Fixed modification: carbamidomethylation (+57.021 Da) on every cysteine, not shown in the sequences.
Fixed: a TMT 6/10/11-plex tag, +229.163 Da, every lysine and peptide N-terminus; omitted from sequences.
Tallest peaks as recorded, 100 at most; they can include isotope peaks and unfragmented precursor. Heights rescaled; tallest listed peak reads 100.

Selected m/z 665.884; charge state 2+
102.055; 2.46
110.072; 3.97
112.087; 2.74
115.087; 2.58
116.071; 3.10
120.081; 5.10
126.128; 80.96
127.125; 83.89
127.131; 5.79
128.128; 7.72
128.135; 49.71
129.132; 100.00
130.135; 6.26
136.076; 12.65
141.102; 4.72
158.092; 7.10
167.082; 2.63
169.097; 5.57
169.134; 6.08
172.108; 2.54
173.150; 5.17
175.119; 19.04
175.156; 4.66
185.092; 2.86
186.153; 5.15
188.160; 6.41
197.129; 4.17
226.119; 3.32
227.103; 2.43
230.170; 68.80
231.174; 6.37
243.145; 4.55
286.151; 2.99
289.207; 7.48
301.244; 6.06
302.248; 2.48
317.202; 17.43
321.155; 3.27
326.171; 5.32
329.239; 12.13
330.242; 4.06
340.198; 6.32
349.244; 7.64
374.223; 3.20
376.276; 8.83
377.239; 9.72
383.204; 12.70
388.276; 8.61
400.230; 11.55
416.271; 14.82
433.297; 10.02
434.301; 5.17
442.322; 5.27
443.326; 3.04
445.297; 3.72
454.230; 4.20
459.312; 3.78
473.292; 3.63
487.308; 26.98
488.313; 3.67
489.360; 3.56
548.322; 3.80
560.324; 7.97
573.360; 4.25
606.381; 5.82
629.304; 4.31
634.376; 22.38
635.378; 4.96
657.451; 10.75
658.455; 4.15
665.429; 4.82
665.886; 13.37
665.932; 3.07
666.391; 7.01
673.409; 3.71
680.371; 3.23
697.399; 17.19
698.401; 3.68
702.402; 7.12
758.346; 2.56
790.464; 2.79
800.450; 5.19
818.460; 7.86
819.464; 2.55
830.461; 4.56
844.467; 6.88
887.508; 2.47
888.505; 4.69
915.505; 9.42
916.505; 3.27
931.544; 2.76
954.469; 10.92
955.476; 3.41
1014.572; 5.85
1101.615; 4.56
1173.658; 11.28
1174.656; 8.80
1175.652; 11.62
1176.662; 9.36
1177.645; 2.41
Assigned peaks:
175.119	y1 +R
400.230	y4 +PAG
697.399	y7 +PSL
844.467	y8 +F
915.505	y9 +A
1014.572	y10 +V
317.202	b1 +S
416.271	b2 +V
487.308	b3 +A
634.376	b4 +F
818.460	b6 +PS
931.544	b7 +L
158.092	y1-NH3
286.151	y3-NH3
383.204	y4-NH3
680.371	y7-NH3
340.198	y7-H2O(2+)
800.450	b6-H2O
289.207	a1
388.276	a2
459.312	a3
606.381	a4
790.464	a6
665.886	prec(2+)
226.119	int(PAG)
112.087	immonium R-NH3
120.081	immonium F
230.170	cleaved tag
126.128	reporter
127.125	reporter
127.131	reporter
128.128	reporter
128.135	reporter
129.132	reporter
130.135	reporter
231.174	cleaved tag 13C
488.313	b3 13C
635.378	b4 13C
666.391	prec(2+) 13C
698.401	y7 13C
819.464	b6 13C
916.505	y9 13C
Candidate: SVAFPSLPAGR
Conf.: 99%
Modified residues: only the fixed ones
Elemental formula: C58[13C]4H100N15[15N]O16
Intensity explained: 69%
Bonds covered: 7 of 10
From protein: Core histone macro-H2A.2 isoform X1 (macroh2a2, A0AC58H129)
Position in protein: 303-313
Neutral mass: 1329.753 Da
Stretches of unproven order: P5-S6, P8-G10

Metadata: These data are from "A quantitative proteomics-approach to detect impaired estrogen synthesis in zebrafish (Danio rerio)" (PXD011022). Species sampled: Danio rerio. Recorded for this sample: material: testis; time: 21 days exposure. Peptides were produced with trypsin as the protease. Acquisition was done on Q Exactive.